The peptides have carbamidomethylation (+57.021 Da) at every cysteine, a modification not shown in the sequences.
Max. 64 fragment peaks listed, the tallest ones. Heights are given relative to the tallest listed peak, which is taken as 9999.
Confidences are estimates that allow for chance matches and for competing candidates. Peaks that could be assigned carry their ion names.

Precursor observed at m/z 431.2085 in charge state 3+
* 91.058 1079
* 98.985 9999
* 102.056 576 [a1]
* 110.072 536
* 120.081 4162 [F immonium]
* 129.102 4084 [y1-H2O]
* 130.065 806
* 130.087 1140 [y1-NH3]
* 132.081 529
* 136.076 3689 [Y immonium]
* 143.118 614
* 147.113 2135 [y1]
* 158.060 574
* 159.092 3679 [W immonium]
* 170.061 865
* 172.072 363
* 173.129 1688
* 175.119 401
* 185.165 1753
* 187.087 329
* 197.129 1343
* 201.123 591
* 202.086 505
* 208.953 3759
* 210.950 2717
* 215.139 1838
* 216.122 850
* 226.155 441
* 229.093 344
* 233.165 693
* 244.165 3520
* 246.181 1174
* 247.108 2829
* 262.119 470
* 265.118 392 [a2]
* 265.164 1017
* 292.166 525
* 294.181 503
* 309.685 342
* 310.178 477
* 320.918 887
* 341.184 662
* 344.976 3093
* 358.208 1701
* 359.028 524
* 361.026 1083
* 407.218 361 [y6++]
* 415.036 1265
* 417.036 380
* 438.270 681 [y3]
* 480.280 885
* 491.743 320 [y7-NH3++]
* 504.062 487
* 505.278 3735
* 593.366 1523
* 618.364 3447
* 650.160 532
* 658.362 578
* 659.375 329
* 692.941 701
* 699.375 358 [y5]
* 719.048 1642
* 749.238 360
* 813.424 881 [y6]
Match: EYWNNFYKK (90%)
Mods: none; Monoisotopic mass: 1290.6033 Da; Error: +0.3 ppm; Bonds covered: 4 of 8; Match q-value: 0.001; Species: Candida albicans

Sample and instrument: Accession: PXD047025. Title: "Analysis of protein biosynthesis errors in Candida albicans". The sample originates from Candida albicans. Experimental condition: strain: T0; genotype: wild type; material: cells; medium: YPD; time: exponential phase (OD 1.0-1.5). The proteins were cleaved with trypsin. The measurements were made on Q Exactive.